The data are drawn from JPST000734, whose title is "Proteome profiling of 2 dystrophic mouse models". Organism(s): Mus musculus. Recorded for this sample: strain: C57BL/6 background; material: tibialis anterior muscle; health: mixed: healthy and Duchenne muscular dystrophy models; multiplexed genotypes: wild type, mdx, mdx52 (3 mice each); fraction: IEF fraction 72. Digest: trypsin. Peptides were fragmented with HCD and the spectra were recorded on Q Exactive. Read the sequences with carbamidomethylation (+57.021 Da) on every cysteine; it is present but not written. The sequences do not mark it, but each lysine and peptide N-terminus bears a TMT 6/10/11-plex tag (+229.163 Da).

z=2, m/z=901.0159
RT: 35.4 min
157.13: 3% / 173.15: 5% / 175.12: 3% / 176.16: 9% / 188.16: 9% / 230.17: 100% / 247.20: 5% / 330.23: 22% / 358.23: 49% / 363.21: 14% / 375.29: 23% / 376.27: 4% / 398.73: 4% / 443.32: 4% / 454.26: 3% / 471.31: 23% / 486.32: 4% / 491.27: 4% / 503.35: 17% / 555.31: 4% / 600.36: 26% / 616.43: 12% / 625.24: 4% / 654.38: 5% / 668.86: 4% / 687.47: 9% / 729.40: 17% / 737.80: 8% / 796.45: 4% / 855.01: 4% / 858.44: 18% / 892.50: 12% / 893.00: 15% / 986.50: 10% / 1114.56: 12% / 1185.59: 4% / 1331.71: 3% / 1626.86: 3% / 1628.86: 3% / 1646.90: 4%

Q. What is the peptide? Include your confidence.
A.
1. QLEEEQSVRPK (confidence 99%)

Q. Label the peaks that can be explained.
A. 230.17 (whole tag), 330.23 (a1), 358.23 (b1), 376.27 (y1), 443.32 (a2), 471.31 (b2), 600.36 (b3), 729.40 (b4), 858.44 (b5), 892.50 (precursor-NH3(2+)), 893.00 (precursor-NH3(2+) 13C), 986.50 (b6)

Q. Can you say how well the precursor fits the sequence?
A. Calculated m/z: 901.0146; error: +1.4 ppm.